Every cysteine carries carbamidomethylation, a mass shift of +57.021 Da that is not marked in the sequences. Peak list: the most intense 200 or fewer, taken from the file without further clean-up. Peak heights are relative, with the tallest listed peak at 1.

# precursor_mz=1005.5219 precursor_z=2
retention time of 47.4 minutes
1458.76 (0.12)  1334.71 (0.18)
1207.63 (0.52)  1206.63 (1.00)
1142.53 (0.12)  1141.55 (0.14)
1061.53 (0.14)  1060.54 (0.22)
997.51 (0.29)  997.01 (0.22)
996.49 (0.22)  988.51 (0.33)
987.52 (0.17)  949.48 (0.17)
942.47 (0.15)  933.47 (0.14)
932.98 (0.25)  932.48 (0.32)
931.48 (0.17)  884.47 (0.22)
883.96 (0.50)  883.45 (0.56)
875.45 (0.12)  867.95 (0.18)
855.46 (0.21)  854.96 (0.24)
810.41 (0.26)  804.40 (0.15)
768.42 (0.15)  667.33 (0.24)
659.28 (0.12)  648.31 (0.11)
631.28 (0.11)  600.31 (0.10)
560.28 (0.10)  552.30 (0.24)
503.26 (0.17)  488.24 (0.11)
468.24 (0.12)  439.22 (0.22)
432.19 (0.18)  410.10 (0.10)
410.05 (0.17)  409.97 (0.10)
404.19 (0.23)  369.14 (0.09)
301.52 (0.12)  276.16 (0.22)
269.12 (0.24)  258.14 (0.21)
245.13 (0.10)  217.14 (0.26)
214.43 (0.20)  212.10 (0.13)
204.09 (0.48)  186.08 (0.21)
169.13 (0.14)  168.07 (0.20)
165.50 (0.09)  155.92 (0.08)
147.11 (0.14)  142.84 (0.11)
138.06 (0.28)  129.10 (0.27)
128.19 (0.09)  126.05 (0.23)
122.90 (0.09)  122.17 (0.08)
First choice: IMGPNYKPGKKEDLYEK, very high
PTMs: none | Calculated mass: 2009.0292 Da | Mass error: +0.0 ppm | Explained intensity: 55% | Bond coverage: 9 of 16 | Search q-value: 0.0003 | Protein: Tr-type G domain-containing protein (DPMN_107685, A0A9D4K7C8) | Protein positions: 423-439 | Order taken from the database: I1-M2, P4-Y6, P8-E12
What each peak is: [(1206.63, "y10"), (883.45, "y15++"), (1207.63, "y10 M+1"), (883.96, "y15++ M+1"), (932.48, "b16++"), (997.51, "precursor-NH3++ M+1"), (129.10, "y1-H2O"), (217.14, "a2"), (932.98, "b16++ M+1"), (269.12, "internal-GPN"), (854.96, "y14++"), (552.30, "y4"), (667.33, "y5"), (276.16, "y2"), (439.22, "y3"), (997.01, "precursor-NH3++"), (884.47, "y15++ M+2"), (855.46, "y14++ M+1"), (258.14, "y2-H2O"), (867.95, "b15++"), (432.19, "internal-GPNY"), (1334.71, "y11"), (503.26, "internal-PNYK"), (804.40, "b7"), (147.11, "y1"), (659.28, "b6-NH3"), (1458.76, "b13"), (600.31, "internal-PNYKP"), (245.13, "b2")]

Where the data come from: Sampled organism(s): Dreissena rostriformis bugensis. Conditions of this sample: material: digestive gland. Cleavage enzyme: trypsin. What were the spectra measured on? Q Exactive HF-X.